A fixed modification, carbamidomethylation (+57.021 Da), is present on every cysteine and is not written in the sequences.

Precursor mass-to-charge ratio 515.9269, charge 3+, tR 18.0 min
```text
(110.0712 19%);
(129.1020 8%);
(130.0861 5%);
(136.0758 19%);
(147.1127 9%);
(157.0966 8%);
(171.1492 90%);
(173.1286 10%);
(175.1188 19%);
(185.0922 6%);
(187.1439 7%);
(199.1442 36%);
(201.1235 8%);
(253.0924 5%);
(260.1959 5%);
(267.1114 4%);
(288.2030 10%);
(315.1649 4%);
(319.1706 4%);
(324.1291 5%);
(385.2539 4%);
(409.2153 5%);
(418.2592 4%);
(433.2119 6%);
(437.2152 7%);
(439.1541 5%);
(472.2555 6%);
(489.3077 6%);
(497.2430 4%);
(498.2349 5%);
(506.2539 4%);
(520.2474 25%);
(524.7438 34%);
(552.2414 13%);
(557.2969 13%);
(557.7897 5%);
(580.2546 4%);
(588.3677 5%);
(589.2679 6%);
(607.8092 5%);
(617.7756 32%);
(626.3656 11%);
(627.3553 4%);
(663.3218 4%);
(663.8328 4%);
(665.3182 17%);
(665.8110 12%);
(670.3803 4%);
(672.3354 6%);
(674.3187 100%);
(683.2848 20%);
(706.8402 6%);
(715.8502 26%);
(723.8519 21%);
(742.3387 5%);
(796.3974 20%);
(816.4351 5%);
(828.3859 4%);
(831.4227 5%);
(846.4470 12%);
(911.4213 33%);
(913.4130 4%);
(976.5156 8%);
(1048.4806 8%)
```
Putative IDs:
  VVLGEHDLYSNSGR - very strong
Modified residues: none; Calculated mass: 1544.7583 Da; Precursor mass error: +0.4 ppm; Bond coverage: 11 of 13; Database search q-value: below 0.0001
Interpreted peaks: 110.0712 H immonium, 136.0758 Y immonium, 171.1492 a2, 175.1188 y1, 199.1442 b2, 253.0924 int. HD, 319.1706 y3, 324.1291 int. GEH, 433.2119 y4, 437.2152 int. LGEH, 439.1541 int. GEHD, 520.2474 y5, 524.7438 y9^2, 580.2546 y10-H2O^2, 589.2679 y10^2, 617.7756 y11^2, 665.3182 y12-H2O^2, 665.8110 y12-NH3^2, 674.3187 y12^2, 723.8519 y13^2, 796.3974 y7, 911.4213 y8, 1048.4806 y9

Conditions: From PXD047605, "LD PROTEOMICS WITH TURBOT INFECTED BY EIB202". Sample: Scophthalmus maximus. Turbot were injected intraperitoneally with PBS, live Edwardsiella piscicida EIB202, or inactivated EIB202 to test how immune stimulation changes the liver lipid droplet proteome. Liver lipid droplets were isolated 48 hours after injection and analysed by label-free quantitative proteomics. Experimental condition: material: liver lipid droplets; time: 48 hours post-injection; treatment: PBS injection (control). Proteins were cut into peptides with trypsin. Fragmentation: HCD; instrument: Q Exactive HF.